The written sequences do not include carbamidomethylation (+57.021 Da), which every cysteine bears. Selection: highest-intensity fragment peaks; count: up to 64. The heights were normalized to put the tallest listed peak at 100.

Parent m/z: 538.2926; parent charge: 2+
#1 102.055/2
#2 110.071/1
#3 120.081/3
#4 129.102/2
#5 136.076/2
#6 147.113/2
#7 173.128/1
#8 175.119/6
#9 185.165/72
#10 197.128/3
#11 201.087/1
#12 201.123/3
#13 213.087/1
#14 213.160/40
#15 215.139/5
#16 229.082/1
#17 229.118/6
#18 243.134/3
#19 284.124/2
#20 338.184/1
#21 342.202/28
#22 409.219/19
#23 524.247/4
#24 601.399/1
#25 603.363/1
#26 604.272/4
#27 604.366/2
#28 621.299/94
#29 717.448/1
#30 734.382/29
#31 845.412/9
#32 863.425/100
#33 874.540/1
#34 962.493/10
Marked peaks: y1 +R = 175.119, y2 +Y = 338.184, y3 +A = 409.219, y4 +D = 524.247, y5 +P = 621.299, y6 +L = 734.382, y7 +E = 863.425, y8 +V = 962.493, b2 +LV = 213.160, b3 +E = 342.202, y5-NH3 = 604.272, y7-H2O = 845.412, a2 = 185.165, internal VE-CO = 201.123, internal PD = 213.087, internal EL-CO = 215.139, internal VE = 229.118, internal EL = 243.134, internal PDA = 284.124, E immonium = 102.055, Y immonium = 136.076
What it could be:
* LVELPDAYR [99%]
PTMs: none; Calculated mass: 1074.5710 Da; Share of listed intensity explained: 95%; Bond coverage: 8 of 8; Observed mass: 1074.571 Da; Residues the ladder does not order: none

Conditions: Organism(s): Nicotiana benthamiana. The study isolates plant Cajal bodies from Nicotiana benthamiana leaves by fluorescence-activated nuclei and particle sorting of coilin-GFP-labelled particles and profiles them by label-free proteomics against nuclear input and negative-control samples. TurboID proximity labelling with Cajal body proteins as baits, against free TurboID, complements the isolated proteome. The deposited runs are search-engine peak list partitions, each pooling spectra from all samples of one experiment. Experimental condition: material: leaf nuclear fractions and isolated Cajal bodies; extract: fluorescence-activated sorted nuclei and particles, crosslink reversed; method: label-free, Orbitrap Exploris 480, top20 HCD; pooled peak list. Protein cleavage by trypsin. Fragment peaks have been charge-reduced to 1+ wherever their charge could be determined.